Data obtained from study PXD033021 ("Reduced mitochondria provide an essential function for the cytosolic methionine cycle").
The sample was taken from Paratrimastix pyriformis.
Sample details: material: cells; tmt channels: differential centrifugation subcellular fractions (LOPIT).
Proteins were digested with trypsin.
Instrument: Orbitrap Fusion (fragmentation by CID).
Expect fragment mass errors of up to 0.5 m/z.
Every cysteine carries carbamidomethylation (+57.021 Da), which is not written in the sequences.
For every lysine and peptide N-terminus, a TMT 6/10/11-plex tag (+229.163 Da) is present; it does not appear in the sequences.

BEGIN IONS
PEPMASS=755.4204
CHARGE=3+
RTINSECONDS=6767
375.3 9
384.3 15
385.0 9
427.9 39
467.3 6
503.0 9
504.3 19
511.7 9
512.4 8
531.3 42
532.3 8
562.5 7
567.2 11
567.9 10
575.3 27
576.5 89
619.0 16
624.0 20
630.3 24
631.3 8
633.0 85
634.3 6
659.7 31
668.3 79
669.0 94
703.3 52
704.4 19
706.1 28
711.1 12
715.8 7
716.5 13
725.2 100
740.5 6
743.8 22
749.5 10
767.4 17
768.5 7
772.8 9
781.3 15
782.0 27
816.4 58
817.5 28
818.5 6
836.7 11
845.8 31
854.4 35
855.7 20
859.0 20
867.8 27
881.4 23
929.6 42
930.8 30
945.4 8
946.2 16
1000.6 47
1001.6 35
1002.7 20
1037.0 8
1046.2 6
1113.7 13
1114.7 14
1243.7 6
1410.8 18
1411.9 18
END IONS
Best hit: TAEVHSPAEIAILQAELSR, 99%
PTMs: only the fixed ones
Monoisotopic mass: 2263.2375 Da
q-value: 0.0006
Precursor neutral mass: 2263.239 Da
Order not shown by the fragments: T1-E3, P7-A8, L17-R19
Peak labels: 375.3 (y3), 384.3 (b5^2+ or b2-H2O), 427.9 (b6^2+), 504.3 (y4), 511.7 (b8^2+), 531.3 (b3), 532.3 (b3 isotope), 567.2 (b9-H2O^2+), 575.3 (y5), 576.5 (b9^2+), 624.0 (b10-H2O^2+), 630.3 (b4), 631.3 (b4 isotope), 633.0 (b10^2+), 668.3 (b11^2+), 703.3 (y6), 704.4 (y6 isotope), 706.1 (y13^2+), 715.8 (b12-H2O^2+), 725.2 (b12^2+), 740.5 (y14-H2O^2+), 767.4 (b5), 768.5 (b5 isotope), 781.3 (b13^2+), 816.4 (y7), 817.5 (y7 isotope), 845.8 (b14^2+), 854.4 (b6), 867.8 (y16^2+), 881.4 (b15^2+), 929.6 (y8), 930.8 (y8 isotope), 945.4 (b16^2+), 1000.6 (y9), 1001.6 (y9 isotope), 1113.7 (y10), 1410.8 (y13), 1411.9 (y13 isotope)